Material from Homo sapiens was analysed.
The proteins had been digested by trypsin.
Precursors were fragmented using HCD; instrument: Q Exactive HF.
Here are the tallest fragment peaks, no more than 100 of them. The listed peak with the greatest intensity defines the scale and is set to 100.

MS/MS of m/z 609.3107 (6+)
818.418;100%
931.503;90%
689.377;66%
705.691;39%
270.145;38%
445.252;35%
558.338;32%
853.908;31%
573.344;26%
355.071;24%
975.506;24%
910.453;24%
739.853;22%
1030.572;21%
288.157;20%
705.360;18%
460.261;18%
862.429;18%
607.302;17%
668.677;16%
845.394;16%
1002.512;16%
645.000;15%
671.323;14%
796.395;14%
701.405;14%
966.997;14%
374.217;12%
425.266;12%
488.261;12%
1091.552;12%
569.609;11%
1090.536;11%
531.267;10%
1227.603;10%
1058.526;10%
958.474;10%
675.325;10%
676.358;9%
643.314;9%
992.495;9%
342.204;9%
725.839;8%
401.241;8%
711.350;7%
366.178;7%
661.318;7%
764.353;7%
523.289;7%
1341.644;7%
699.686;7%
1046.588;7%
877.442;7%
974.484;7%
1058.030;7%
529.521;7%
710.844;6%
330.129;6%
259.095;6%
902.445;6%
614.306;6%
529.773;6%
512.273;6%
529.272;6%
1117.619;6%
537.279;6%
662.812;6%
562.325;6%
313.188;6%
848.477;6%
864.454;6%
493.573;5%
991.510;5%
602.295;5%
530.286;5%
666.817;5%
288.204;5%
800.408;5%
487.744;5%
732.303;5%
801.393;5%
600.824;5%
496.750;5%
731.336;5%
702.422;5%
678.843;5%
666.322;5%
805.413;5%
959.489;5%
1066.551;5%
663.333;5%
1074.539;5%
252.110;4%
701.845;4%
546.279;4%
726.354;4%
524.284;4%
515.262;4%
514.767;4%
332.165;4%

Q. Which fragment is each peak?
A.
252.11 int HN
259.10 int EE
288.20 y2
313.19 int QAL
330.13 int EEA
332.17 int M[Oxidation]AL
342.20 b6-H2O++
366.18 int DLH
425.27 y3
460.26 b4
487.74 b9-H2O++
488.26 y8++
493.57 y12+++
496.75 b9++
531.27 y13+++
537.28 b10-H2O++
546.28 b10++
562.33 y4
569.61 y14+++
573.34 b5
602.30 b11-NH3++
607.30 y15+++
614.31 y10++
645.00 y16+++
662.81 y11-NH3++
666.32 b12-H2O++
666.82 b12-NH3++
668.68 y17+++
671.32 y11++
675.33 b12++
676.36 y5
701.41 b6
701.85 b13-H2O++
710.84 b13++
711.35 b13++ isotope
731.34 y12-NH3++
739.85 y12++
796.40 y13++
805.41 y6
845.39 y7-NH3
853.91 y14++
862.43 y7
910.45 y15++
958.47 y8-NH3
967.00 y16++
974.48 b9-H2O
975.51 y8
992.50 b9
1002.51 y17++
1058.03 y18-NH3++
1058.53 y18-NH3++ isotope
1066.55 y18++
1074.54 b10-NH3
1090.54 y9
1091.55 b10
1227.60 y10
1341.64 y11

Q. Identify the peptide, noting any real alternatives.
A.
1. KM[Oxidation]ALIQM[Oxidation]GSVEEAVQALIDLHNHDLGENHHLR, probability 99%

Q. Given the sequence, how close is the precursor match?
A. Computed m/z 609.3088, giving +3.1 ppm error.